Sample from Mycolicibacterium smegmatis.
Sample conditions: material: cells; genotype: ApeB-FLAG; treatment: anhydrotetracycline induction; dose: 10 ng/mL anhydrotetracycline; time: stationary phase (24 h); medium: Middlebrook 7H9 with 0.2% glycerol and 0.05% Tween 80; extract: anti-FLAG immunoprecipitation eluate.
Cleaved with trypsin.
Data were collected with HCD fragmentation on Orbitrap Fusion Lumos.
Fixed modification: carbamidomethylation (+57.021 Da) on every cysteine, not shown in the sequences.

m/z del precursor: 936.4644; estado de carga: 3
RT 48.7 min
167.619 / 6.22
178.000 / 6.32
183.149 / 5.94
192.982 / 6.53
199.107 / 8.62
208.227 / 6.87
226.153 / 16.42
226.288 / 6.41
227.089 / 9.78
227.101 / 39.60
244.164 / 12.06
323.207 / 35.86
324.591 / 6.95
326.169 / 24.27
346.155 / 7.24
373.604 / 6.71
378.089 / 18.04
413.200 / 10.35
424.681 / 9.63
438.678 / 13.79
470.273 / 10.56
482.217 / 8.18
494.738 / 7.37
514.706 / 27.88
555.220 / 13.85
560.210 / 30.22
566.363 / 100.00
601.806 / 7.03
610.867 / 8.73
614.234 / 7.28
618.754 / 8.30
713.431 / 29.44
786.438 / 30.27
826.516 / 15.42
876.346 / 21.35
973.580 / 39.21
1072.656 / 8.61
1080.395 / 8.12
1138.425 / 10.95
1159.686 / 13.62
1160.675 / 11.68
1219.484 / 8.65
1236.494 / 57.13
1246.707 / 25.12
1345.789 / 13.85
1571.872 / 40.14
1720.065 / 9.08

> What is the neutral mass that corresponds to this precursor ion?
2806.371 Da, where the mass equals 3 times (m/z − 1.00728).

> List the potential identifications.
CGCKPCICTVPEVSSVFIFPPKPK 99%

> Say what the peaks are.
199.107 internal PE-CO, 226.153 y2-H2O, 227.101 internal PE, 244.164 y2, 323.207 internal PPK, 326.169 internal VPE, 346.155 internal GCK, 378.089 b3, 413.200 internal PEVS, 438.678 b7++, 470.273 internal FPPK, 560.210 b9-H2O++, 566.363 y5, 618.754 b10++, 713.431 y6, 786.438 y14++, 826.516 y7, 876.346 b7, 973.580 y8, 1072.656 y9, 1159.686 y10, 1219.484 b10-NH3, 1236.494 b10, 1246.707 y11, 1345.789 y12, 1571.872 y14